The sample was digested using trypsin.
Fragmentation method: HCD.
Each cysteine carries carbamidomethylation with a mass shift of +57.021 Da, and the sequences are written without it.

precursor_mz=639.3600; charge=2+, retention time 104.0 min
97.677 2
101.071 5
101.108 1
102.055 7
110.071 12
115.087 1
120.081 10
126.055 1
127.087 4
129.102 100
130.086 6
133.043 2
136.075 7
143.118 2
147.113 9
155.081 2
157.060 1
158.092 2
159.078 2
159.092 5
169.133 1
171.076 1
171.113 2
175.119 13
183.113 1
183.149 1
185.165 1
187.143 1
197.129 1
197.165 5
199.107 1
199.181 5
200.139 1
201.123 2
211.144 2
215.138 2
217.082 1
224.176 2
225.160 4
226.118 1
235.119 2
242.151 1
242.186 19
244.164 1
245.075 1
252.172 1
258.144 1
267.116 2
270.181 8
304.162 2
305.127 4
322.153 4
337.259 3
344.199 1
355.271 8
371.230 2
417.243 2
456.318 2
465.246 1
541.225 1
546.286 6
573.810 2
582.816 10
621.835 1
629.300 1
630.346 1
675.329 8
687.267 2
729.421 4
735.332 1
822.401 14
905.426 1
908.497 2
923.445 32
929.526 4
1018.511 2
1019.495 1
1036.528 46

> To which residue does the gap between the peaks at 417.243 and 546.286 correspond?
gap=129.043; residue=glutamate (E); residue mass=129.043

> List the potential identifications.
1. LKLTFEELER [0.99]

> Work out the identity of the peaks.
imm(K) (101.108), imm(E) (102.055), imm(F) (120.081), y_1-NH3 (158.092), y_1 (175.119), int LT-CO (187.143), int LT-H2O (197.129), int LT (215.138), b_2-H2O (224.176), b_2-NH3 (225.160), b_2 (242.186), y_2 (304.162), b_3-H2O (337.259), b_3 (355.271), y_3 (417.243), b_4 (456.318), y_4 (546.286), y_9-H2O++ (573.810), y_9++ (582.816), y_5 (675.329), y_6 (822.401), y_7 (923.445), y_8-H2O (1018.511), y_8-NH3 (1019.495), y_8 (1036.528)

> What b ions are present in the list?
b2, b3 and b4.

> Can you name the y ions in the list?
y1, y2, y3, y4, y5, y6, y7, y8 and y9.

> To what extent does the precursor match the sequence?
Calc. m/z 639.3586, error +2.1 ppm.